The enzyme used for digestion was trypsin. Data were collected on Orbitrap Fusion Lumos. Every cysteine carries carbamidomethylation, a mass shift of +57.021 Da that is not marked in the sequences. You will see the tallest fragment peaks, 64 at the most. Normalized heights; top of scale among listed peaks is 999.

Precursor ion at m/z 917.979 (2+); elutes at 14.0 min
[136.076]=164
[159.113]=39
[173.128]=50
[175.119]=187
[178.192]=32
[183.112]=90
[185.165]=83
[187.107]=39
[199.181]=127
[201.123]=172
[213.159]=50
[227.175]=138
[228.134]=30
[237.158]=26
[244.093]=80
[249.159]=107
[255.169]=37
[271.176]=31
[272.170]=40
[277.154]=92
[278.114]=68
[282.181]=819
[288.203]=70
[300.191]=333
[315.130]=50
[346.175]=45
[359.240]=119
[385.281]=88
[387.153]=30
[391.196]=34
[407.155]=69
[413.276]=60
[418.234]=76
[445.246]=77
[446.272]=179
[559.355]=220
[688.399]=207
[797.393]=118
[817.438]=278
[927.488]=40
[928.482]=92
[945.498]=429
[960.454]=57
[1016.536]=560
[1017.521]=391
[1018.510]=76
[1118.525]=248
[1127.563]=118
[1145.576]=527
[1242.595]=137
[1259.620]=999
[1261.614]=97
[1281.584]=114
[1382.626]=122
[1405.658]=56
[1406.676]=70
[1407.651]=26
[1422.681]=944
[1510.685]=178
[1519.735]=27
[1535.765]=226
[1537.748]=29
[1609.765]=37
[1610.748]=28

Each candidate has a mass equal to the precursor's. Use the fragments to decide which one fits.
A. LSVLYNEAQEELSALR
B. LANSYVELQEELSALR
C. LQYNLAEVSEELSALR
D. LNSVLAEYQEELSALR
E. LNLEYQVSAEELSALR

(A)

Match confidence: confident, 99%
Fragment ions: Imm-Y = 136.076; int. SV-CO = 159.113; a2 = 173.128; y1 = 175.119; b2-H2O = 183.112; int. VL-CO = 185.165; int. SV = 187.107; b2 = 201.123; int. VL = 213.159; int. NE = 244.093; int. LY-CO = 249.159; y2-NH3 = 271.176; int. LY = 277.154; int. YN = 278.114; b3-H2O = 282.181; y2 = 288.203; b3 = 300.191; int. NEA = 315.130; y3 = 359.240; a4 = 385.281; int. QEE = 387.153; int. LYN = 391.196; int. YNE = 407.155; b4 = 413.276; y4 = 446.272; y5 = 559.355; y6 = 688.399; y7 = 817.438; y8-H2O = 927.488; y8 = 945.498; y9 = 1016.536; b9 = 1018.510; y10-H2O = 1127.563; y10 = 1145.576; y11-NH3 = 1242.595; y11 = 1259.620; y12-NH3 = 1405.658; y12 = 1422.681; y13 = 1535.765